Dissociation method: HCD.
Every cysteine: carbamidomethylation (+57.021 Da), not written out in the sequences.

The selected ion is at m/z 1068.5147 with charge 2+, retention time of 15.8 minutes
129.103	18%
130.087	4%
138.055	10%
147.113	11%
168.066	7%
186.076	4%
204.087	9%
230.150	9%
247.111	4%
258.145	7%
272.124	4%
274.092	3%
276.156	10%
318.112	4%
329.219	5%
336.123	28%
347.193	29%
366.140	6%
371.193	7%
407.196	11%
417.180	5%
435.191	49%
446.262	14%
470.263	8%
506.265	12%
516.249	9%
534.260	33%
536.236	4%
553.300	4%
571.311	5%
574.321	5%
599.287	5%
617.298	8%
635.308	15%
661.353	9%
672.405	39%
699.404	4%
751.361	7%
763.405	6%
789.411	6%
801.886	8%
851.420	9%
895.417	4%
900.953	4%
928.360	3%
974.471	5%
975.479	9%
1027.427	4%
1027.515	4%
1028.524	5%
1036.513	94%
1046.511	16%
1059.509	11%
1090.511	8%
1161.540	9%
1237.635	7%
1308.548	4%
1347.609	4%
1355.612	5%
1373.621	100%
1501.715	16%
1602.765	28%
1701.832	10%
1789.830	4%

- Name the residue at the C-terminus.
  Lysine (K)

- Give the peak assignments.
  129.103 [y1-H2O] | 130.087 [y1-NH3] | 147.113 [y1] | 230.150 [TK internal] | 247.111 [M[Oxidation]V internal] | 258.145 [y2-H2O] | 272.124 [b3-CH4SO] | 276.156 [y2] | 318.112 [b3-H2O] | 329.219 [VTK internal] | 336.123 [b3] | 347.193 [y3] | 371.193 [b4-CH4SO] | 407.196 [a4] | 417.180 [b4-H2O] | 435.191 [b4] | 446.262 [y4] | 470.263 [b5-CH4SO] | 506.265 [a5] | 516.249 [b5-H2O] | 534.260 [b5] | 571.311 [b6-CH4SO] | 574.321 [y5] | 617.298 [b6-H2O] | 635.308 [b6] | 661.353 [y6] | 699.404 [b7-CH4SO] | 751.361 [y13(2+)] | 763.405 [b7] | 789.411 [y7] | 801.886 [y14(2+)] | 851.420 [y15(2+)] | 895.417 [b16(2+)] | 900.953 [y16(2+)] | 974.471 [y17(2+)] | 975.479 [b9] | 1036.513 [precursor-CH4SO(2+)] | 1046.511 [y9] | 1059.509 [precursor-H2O(2+)] | 1090.511 [b10] | 1161.540 [y10] | 1347.609 [b12] | 1355.612 [y12-H2O] | 1373.621 [y12] | 1501.715 [y13] | 1602.765 [y14] | 1701.832 [y15] | 1789.830 [b16]

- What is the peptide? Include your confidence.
  TSM[Oxidation]VVTKPDDQEQSQVAEK - 0.99

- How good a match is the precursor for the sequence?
  m/z (calc) = 1068.5099; error = +4.5 ppm.

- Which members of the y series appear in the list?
  y1, y2, y3, y4, y5, y6, y7, y9, y10, y12, y13, y14, y15, y16 and y17.